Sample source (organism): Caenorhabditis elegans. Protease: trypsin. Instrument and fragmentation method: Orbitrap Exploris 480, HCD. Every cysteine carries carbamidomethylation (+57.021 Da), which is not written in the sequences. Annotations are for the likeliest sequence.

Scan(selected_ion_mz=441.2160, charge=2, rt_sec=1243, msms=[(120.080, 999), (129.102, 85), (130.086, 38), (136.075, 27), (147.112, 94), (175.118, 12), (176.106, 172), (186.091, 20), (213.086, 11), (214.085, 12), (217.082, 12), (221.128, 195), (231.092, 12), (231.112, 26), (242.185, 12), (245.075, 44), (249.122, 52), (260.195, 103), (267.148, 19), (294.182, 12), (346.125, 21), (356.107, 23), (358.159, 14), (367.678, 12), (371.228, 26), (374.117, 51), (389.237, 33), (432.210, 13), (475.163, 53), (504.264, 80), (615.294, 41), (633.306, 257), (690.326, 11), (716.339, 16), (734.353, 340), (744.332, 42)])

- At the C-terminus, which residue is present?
  Lysine (K).

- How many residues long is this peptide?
  7 amino acid residues.

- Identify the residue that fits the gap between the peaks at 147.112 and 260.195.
  Observed 113.083, residue mass 113.084, matched to leucine or isoleucine (L/I).

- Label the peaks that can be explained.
  imm F 120.080, y1-H2O 129.102, y1-NH3 130.086, y1 147.112, internal ED-CO 217.082, a2 221.128, b2-H2O 231.112, y2-H2O 242.185, internal ED 245.075, b2 249.122, y2 260.195, internal TED 346.125, internal EDE-H2O 356.107, internal DEL 358.159, y6++ 367.678, y3-H2O 371.228, internal EDE 374.117, y3 389.237, prec-H2O++ 432.210, internal TEDE 475.163, y4 504.264, y5-H2O 615.294, y5 633.306, y6-H2O 716.339, y6 734.353

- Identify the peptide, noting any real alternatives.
  FTEDELK 0.99

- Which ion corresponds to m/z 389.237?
  The peak at m/z 389.237 is the ion y3, which here means the last 3 residues (ELK), charge 1+.